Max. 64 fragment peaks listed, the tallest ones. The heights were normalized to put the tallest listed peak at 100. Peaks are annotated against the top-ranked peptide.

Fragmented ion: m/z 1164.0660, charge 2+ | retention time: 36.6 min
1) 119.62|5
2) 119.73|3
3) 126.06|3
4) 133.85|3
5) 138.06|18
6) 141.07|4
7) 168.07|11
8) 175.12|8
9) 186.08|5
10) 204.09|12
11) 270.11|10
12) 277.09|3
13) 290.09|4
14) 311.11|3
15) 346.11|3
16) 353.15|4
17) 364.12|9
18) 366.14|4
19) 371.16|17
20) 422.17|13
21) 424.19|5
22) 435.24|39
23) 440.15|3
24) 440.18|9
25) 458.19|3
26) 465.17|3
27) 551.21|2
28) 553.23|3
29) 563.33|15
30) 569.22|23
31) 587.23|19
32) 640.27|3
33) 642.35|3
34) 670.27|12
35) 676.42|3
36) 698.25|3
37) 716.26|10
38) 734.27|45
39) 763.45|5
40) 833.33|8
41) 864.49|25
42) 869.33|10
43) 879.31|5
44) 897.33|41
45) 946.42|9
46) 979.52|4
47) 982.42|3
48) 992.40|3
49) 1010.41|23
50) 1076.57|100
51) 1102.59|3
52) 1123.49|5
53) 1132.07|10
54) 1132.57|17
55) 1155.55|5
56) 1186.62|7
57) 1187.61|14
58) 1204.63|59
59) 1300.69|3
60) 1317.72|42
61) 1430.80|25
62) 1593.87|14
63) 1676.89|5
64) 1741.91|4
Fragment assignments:
1076.57  y(9)
1204.63  y(10)
734.27  b(7)
1317.72  y(11)
897.33  b(8)
435.24  y(3)
864.49  y(7)
1430.80  y(12)
1010.41  b(9)
569.22  b(6)-H2O
587.23  b(6)
371.16  b(4)
1132.57  precursor-CH4SO++ isotope
563.33  y(4)
1593.87  y(13)
1187.61  y(10)-NH3
670.27  b(7)-CH4SO
270.11  b(3)
869.33  a(8)
1132.07  precursor-CH4SO++
716.26  b(7)-H2O
364.12  internal-SEM(+15.99)
946.42  b(9)-CH4SO
440.18  b(5)-H2O
833.33  b(8)-CH4SO
175.12  y(1)
1186.62  y(10)-H2O
424.19  internal-M(+15.99)YL
1123.49  b(10)
1676.89  y(14)-CH4SO
879.31  b(8)-H2O
1155.55  precursor-NH3++
763.45  y(6)
979.52  y(8)
353.15  b(4)-H2O
141.07  b(2)
676.42  y(5)
982.42  a(9)
458.19  b(5)
277.09  internal-EM(+15.99)
992.40  b(9)-H2O
465.17  internal-TSEM(+15.99)
311.11  internal-M(+15.99)Y
1300.69  y(11)-NH3
642.35  internal-PDTSIK
553.23  internal-EM(+15.99)YL
346.11  internal-SEM(+15.99)-H2O
440.15  internal-EM(+15.99)Y
First choice: (+26.02)-GGETSEM(+15.99)YLIQPDTSIKPYR, 0.90
Calculated monoisotopic mass: 2326.1151 Da
Error: +1.0 ppm
Bond coverage: 17 of 19
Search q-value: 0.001
Protein: Fibrinogen beta chain (Fgb, Q8K0E8)
Protein positions: 238-257
Organism: Mus musculus
Order not shown by the fragments: G1-G2, P18-Y19

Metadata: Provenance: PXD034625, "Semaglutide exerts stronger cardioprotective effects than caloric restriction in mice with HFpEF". Sample from Mus musculus. The proteins had been digested by trypsin. For these spectra the fragmentation method was HCD.